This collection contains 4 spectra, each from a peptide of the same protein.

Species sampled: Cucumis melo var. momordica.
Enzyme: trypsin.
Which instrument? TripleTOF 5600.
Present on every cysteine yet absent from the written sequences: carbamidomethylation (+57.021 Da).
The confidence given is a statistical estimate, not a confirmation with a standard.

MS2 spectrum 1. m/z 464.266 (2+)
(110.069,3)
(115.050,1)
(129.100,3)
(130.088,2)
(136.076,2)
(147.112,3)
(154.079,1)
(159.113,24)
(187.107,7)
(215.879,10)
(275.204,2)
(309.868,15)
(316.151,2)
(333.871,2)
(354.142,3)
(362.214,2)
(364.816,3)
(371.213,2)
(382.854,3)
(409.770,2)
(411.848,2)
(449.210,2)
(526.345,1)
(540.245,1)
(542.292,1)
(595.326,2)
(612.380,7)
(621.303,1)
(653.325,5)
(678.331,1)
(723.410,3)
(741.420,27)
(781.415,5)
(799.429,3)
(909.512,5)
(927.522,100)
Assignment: SVESHLKK
Confidence: 99%
Ion assignments: immonium H (110.07), y1-H2O (129.10), y1-NH3 (130.09), y1 (147.11), a2 (159.11), b2 (187.11), y2 (275.20), b3 (316.15), internal-ESH (354.14), y6-H2O++ (362.21), y6++ (371.21), b5 (540.25), y5 (612.38), b6 (653.33), y6-H2O (723.41), y6 (741.42), b7 (781.42), prec (927.52)

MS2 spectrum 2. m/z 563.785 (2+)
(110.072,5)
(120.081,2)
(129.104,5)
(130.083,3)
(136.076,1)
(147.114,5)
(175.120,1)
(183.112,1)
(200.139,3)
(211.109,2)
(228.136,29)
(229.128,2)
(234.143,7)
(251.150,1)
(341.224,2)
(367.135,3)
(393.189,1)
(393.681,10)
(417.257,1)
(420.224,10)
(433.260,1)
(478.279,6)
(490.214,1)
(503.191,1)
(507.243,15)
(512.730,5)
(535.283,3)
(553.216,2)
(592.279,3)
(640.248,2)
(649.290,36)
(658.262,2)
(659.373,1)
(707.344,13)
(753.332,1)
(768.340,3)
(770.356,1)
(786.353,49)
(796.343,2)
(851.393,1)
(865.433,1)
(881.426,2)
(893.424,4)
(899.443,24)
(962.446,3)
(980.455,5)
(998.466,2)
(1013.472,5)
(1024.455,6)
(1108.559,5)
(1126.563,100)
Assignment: INIHGGDWSK
Confidence: 99%
Ion assignments: immonium H (110.07), y1 (147.11), a2 (200.14), b2-NH3 (211.11), b2 (228.14), y2 (234.14), internal-IH (251.15), b3 (341.22), internal-HGGD (367.14), y7++ (393.68), y3 (420.22), b4 (478.28), y9++ (507.24), y5 (592.28), y6 (649.29), b7 (707.34), y7-H2O (768.34), y7 (786.35), a8 (865.43), y8-H2O (881.43), b8 (893.42), y8 (899.44), b9-H2O (962.45), b9 (980.46), y9 (1013.47), prec (1126.56)

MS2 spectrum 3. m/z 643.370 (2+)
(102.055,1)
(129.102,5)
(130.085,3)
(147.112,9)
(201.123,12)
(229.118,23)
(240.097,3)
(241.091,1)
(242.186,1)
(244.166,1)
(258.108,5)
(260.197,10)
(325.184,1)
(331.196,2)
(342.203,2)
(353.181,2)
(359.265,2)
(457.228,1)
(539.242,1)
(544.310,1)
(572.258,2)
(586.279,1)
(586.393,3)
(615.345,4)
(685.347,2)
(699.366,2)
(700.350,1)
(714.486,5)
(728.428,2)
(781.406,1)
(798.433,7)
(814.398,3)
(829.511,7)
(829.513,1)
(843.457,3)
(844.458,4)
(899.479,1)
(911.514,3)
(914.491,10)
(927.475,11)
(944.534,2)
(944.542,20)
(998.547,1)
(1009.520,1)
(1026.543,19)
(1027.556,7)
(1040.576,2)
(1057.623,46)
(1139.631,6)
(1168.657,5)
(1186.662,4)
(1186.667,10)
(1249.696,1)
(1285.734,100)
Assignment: VELDDKNLVIK
Confidence: 99%
Ion assignments: immonium E (102.06), y1-H2O (129.10), y1-NH3 (130.09), y1 (147.11), a2 (201.12), b2 (229.12), y2-H2O (242.19), y2 (260.20), b3 (342.20), y3 (359.27), b4 (457.23), b5 (572.26), y5 (586.39), b6 (700.35), y6 (714.49), b7 (814.40), y7 (829.51), a8 (899.48), b8 (927.48), y8 (944.54), a9 (998.55), b9-NH3 (1009.52), b9 (1026.54), y9 (1057.62), b10 (1139.63), y10-H2O (1168.66), y10 (1186.67), prec (1285.73)

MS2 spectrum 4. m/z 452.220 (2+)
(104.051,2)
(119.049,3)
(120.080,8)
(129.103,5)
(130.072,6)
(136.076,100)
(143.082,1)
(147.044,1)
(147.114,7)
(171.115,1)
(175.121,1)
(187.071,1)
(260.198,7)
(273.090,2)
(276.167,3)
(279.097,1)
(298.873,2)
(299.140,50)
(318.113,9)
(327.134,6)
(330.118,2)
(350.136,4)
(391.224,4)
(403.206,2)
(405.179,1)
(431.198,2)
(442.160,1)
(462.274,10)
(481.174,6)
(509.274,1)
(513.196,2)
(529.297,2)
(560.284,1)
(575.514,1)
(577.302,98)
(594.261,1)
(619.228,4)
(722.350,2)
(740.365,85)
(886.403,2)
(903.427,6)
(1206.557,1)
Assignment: YYDAMIK
Confidence: 99%
Ion assignments: immonium M (104.05), y1-H2O (129.10), immonium Y (136.08), y1 (147.11), internal-DA (187.07), y2 (260.20), internal-YD (279.10), a2 (299.14), internal-DAM (318.11), b2 (327.13), internal-YDA (350.14), internal-DAMI (431.20), b3 (442.16), y4 (462.27), internal-YDAM (481.17), b4 (513.20), y5-NH3 (560.28), y5 (577.30), y6-H2O (722.35), y6 (740.37), prec (903.43)

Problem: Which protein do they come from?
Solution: MLP-like protein 329 (E5676_scaffold157G00360, A0A5D3C4K5).

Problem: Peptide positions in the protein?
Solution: INIHGGDWSK (42-51), VELDDKNLVIK (75-85), YYDAMIK (135-141), SVESHLKK (145-152).

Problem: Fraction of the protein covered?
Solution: They account for 36 of the protein's 152 residues (24%).